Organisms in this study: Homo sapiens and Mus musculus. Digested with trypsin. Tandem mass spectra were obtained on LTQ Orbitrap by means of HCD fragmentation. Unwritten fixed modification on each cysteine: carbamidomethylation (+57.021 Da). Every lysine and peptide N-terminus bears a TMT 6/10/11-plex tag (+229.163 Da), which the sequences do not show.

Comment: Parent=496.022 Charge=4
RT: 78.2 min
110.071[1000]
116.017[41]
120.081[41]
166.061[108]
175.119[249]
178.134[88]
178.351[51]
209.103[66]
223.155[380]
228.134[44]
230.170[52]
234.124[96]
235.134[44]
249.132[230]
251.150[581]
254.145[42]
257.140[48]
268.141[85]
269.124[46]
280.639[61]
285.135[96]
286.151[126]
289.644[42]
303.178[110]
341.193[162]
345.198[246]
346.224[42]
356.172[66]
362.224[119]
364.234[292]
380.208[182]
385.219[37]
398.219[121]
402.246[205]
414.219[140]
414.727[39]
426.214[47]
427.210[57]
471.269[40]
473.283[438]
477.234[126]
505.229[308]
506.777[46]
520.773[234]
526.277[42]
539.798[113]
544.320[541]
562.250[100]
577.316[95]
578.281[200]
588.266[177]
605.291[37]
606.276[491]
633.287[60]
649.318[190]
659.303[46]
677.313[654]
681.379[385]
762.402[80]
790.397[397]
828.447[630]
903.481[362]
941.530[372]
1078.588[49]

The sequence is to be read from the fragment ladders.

The 4+ precursor at m/z 496.022 corresponds to a neutral mass of 1980.059 Da.

From the C-terminus, the y series, with water plus one proton (19.018) as its origin:
y1 175.119: +156.101 = R
y2 303.178: +128.059 = Q
y3 402.246: +99.068 = V
y4 473.283: +71.037 = A
y5 544.320: +71.037 = A
y6 681.379: +137.059 = H
y7 828.447: +147.068 = F
y8 941.530: +113.083 = L/I
y9 1078.588: +137.058 = H
The gap from the last y ion to the whole peptide (MH+) is 902.48, which corresponds to a gap that this step does not resolve

The b-ion series, read from the N-terminus, with a start of 1.007 (one proton):
b1 345.198: +344.191 = D with the terminal +229.16
b2 505.229: +160.031 = C(+57.02)
b3 606.276: +101.047 = T
b4 677.313: +71.037 = A
b5 790.397: +113.084 = L/I
b6 903.481: +113.084 = L/I

For the matched peptide, DCTALLHLFHAAVQR, the calculated mass is 1980.057 Da. The ladders do not distinguish L from I.

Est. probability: 99%
Matched peaks:
ion	m/z
imm H	110.071
imm F	120.081
y1	175.119
internal-HA	209.103
internal-LH-28	223.155
internal-VQ	228.134
tag ion	230.170
internal-LH	251.150
internal-FH-28	257.140
internal-FH	285.135
y2-17	286.151
y2	303.178
y6^2	341.193
b1	345.198
internal-FHA	356.172
internal-LLH	364.234
y3-17	385.219
internal-HLF	398.219
y3	402.246
y7^2	414.727
internal-FHAA	427.210
y8^2	471.269
y4	473.283
a2	477.234
b2	505.229
b7^2	520.773
y9^2	539.798
y5	544.320
b8^2	577.316
a3	578.281
b3-18	588.266
b3	606.276
a4	649.318
b4-18	659.303
b4	677.313
y6	681.379
a5	762.402
b5	790.397
y7	828.447
b6	903.481
y8	941.530
y9	1078.588